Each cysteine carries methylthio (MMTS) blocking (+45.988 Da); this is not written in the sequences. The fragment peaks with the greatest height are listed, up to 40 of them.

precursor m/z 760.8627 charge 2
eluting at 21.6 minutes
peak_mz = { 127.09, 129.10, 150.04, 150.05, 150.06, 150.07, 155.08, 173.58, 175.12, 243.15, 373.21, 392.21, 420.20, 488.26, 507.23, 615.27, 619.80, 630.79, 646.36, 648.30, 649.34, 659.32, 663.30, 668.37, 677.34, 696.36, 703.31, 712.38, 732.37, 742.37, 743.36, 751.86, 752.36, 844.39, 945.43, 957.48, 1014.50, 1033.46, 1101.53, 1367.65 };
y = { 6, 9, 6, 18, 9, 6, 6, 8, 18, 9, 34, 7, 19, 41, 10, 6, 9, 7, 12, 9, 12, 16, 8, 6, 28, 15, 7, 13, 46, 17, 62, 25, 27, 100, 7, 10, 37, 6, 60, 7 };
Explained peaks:
y(1): 175.12
y(5): 488.26
y(9): 844.39
y(10): 957.48
y(11): 1014.50
y(12): 1101.53
y(13)++: 619.80
y(14)++: 648.30
b(2): 155.08
b(5): 420.20
b(6): 507.23
b(8): 677.34
b(12): 1033.46
b(8)-H2O: 659.32
a(2): 127.09
a(5): 392.21
a(8): 649.34
prec-H2O++: 751.86
prec-NH3++: 752.36
Peptide matches:
- GPAGHSGLP(ox)GADGAQGR: 70%
Measured neutral mass: 1519.711 Da

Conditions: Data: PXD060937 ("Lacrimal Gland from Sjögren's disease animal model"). Sample: Mus musculus. Experimental condition: material: lacrimal gland; strain: NOR/LtJ (NOD-derived); health: Sjögren's disease model (dry eye); time: 38 weeks of age; extract: urea lysate, S-Trap tryptic digest. Proteolytic enzyme: trypsin. Mass spectrometer Orbitrap Fusion ETD, fragmentation HCD.